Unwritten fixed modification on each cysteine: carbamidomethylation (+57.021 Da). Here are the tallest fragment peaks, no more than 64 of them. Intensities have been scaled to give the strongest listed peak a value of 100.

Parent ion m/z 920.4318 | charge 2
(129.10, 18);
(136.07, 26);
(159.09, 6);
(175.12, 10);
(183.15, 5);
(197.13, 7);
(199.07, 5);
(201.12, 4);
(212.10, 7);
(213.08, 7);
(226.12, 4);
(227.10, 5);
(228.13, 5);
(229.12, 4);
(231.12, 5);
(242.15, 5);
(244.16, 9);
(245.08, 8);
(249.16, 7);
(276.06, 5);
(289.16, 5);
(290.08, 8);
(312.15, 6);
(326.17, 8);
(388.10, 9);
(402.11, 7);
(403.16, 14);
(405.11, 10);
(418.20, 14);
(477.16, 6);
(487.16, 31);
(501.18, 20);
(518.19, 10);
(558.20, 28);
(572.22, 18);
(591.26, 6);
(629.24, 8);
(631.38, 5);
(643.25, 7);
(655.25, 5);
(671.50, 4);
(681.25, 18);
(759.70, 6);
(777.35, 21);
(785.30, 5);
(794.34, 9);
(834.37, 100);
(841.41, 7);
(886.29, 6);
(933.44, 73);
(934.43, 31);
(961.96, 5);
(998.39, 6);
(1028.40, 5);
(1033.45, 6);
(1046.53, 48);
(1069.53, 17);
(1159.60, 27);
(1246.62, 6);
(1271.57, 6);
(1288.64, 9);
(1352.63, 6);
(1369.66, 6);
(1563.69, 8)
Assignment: IYDCELIVGPFDENR, 0.99
Precursor mass error: -1.0 ppm | Explained intensity: 53% | Cleavages seen: 10 of 14 | Species: Mytilus edulis | Precursor neutral mass: 1838.849 Da | Order not fixed by the main ion series: I1-Y2, D3-C4, P10-D12
Interpreted peaks: 175.12 -> y1 | 289.16 -> y2 | 418.20 -> y3 | 777.35 -> y6 | 834.37 -> y7 | 933.44 -> y8 | 1046.53 -> y9 | 1159.60 -> y10 | 1288.64 -> y11 | 1563.69 -> y13 | 681.25 -> b5 | 794.34 -> b6 | 249.16 -> a2 | 245.08 -> int(DE) | 276.06 -> int(DC) | 290.08 -> int(CE) | 403.16 -> int(CEL) | 405.11 -> int(DCE) | 518.19 -> int(DCEL) | 136.07 -> immonium Y

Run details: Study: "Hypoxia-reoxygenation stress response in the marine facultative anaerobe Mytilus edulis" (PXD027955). The specimen is from Mytilus edulis. Sample details: material: digestive gland mitochondria; extract: phosphoprotein enrichment; treatment: hypoxia-reoxygenation (10 min anoxia, 15 min reoxygenation). The proteins had been digested by trypsin. Instrument used: Q Exactive.